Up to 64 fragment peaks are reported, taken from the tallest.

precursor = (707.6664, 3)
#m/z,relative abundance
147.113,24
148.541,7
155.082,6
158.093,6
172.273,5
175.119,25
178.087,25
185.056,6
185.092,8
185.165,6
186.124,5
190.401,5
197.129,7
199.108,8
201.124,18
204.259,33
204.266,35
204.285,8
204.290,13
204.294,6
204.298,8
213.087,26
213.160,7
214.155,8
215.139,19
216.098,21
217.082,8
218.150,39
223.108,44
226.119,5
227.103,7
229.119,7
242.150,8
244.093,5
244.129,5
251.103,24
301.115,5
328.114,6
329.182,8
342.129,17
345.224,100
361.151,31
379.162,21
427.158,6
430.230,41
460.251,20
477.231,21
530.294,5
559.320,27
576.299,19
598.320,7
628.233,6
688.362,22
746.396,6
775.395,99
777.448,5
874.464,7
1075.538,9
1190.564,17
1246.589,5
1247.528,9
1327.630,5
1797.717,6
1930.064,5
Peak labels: 175.119: y1; 345.224: y3; 460.251: y4; 559.320: y5; 688.362: y6; 775.395: y7; 874.464: y8; 1075.538: y10; 1190.564: y11; 1327.630: y12; 251.103: b2; 379.162: b3; 1247.528: b11; 158.093: y1-NH3; 361.151: b3-H2O; 223.108: a2; 201.124: EV-CO internal; 214.155: QL-CO internal; 216.098: SQ internal; 217.082: SE internal; 229.119: EV internal; 242.150: QL internal; 329.182: SQL internal; 427.158: SSHD internal
Rank 1: YSQLQSSHDSNVSEVDGLR
Estimated probability: 99%
PTMs: none | Mass error: +0.2 ppm | Bonds covered: 12 of 18 | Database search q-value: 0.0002

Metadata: Proteins were cut into peptides with trypsin. Mass spectrometer: Q Exactive.